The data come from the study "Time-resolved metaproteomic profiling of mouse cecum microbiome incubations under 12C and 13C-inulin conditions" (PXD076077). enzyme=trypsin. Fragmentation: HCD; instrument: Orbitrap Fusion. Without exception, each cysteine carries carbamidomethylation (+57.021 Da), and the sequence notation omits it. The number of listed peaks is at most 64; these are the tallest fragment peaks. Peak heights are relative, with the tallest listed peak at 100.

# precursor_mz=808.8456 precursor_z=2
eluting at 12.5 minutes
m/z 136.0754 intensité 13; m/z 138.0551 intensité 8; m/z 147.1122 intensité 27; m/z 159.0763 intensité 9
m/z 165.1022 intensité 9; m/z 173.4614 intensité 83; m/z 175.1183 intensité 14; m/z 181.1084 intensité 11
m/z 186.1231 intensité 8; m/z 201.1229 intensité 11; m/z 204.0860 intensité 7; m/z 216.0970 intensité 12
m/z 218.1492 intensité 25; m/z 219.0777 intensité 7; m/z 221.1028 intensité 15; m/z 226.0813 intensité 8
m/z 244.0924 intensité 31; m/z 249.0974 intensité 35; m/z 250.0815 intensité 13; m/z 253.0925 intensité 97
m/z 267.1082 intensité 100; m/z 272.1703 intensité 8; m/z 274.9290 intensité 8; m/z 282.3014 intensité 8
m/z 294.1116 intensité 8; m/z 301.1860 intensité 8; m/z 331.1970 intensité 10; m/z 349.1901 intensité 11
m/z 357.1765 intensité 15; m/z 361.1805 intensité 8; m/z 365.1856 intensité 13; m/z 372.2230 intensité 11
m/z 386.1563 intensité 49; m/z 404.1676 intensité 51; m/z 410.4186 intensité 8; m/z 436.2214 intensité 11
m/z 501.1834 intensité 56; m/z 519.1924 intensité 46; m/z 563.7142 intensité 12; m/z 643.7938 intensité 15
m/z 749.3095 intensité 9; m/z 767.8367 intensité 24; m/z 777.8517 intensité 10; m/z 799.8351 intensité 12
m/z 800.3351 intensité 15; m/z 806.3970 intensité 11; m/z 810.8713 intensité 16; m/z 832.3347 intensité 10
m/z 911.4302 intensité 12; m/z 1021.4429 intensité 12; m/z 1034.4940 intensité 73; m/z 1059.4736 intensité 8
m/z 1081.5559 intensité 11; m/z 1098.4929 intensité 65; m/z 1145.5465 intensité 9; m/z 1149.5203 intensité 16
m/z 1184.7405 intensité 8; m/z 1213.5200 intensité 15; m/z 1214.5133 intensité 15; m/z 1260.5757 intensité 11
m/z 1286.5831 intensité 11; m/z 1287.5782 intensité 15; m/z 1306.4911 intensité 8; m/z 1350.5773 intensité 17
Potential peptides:
  EHHDPYAM(ox)EAAMAK, 55%
  EHHDPYAMEAAM(ox)AK, 45%
These differ only in where the modification sits.
Measured neutral mass: 1615.677 Da
Identified fragments for the first candidate: 267.1082 is b2+; 253.0925 is internal-HD; 1034.4940 is y10-CH4SO+; 1098.4929 is y10+; 501.1834 is b4-H2O+; 404.1676 is b3+; 386.1563 is b3-H2O+; 519.1924 is b4+; 249.0974 is b2-H2O+; 147.1122 is y1+; 218.1492 is y2+; 1350.5773 is y12+; 1149.5203 is y11-CH4SO+; 1287.5782 is y12-CH4SO+ 13C; 800.3351 is p-NH3++; 1214.5133 is y11+ 13C; 1213.5200 is y11+; 136.0754 is Y immonium; 563.7142 is b9++; 799.8351 is p-H2O++; 349.1901 is y3+; 201.1229 is y2-NH3+; 1286.5831 is y12-CH4SO+; 832.3347 is b7-H2O+; 219.0777 is internal-AM(ox)